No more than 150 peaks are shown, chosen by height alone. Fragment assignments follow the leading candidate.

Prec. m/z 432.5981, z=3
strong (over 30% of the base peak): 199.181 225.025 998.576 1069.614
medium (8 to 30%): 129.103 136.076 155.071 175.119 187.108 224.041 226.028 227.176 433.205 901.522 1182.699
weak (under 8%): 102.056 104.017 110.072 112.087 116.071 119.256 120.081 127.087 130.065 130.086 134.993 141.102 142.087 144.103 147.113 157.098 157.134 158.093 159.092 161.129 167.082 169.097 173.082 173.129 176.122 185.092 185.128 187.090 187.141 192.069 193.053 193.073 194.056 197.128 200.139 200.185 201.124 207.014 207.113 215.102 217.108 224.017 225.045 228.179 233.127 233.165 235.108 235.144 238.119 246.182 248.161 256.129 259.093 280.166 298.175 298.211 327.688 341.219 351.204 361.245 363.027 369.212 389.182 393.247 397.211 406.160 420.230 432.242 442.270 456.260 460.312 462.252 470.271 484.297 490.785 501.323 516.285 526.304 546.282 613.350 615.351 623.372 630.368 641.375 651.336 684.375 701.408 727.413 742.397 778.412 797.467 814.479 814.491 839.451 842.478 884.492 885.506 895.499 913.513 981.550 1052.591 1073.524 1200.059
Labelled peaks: 102.056 is Imm-E, 112.087 is Imm-R-NH3, 141.102 is internal-AP-CO, 157.098 is internal-PS-CO, 157.134 is internal-IA-CO, 158.093 is y1-NH3, 167.082 is internal-PS-H2O, 169.097 is internal-AP, 173.129 is internal-SI-CO, 175.119 is y1, 176.122 is y1 iso1, 185.092 is internal-PS, 185.128 is internal-IA, 199.181 is a2, 200.185 is a2 iso1, 201.124 is internal-SI, 227.176 is b2, 228.179 is b2 iso1, 238.119 is internal-APS-H2O, 256.129 is internal-APS, 280.166 is internal-PSI-H2O, 298.175 is internal-PSI, 298.211 is b3, 351.204 is y6 2+, 369.212 is internal-IAPS, 456.260 is internal-EGLR, 484.297 is y4-NH3, 490.785 is y9-H2O 2+, 501.323 is y4, 526.304 is y10-H2O 2+, 630.368 is y5, 684.375 is y6-NH3, 701.408 is y6, 797.467 is y7-NH3, 814.491 is y7, 884.492 is y8-NH3, 901.522 is y8, 981.550 is y9-NH3, 998.576 is y9, 1052.591 is y10-NH3, 1069.614 is y10, 1182.699 is y11
Peptide: LIAPSIAEGLRR - confident, 99%
Modified residues: none
Calculated monoisotopic mass: 1294.7721 Da
Error: +0.3 ppm
Share of listed intensity explained: 56%
Protein match: Mannitol-1-phosphate 5-dehydrogenase (mtlD, P42957)
Species: Bacillus subtilis

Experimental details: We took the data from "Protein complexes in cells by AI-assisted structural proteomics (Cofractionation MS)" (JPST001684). The sample was prepared from Bacillus subtilis subsp. subtilis str. 168. Experimental condition: strain: 168. Digested with trypsin. The instrument used was Q Exactive.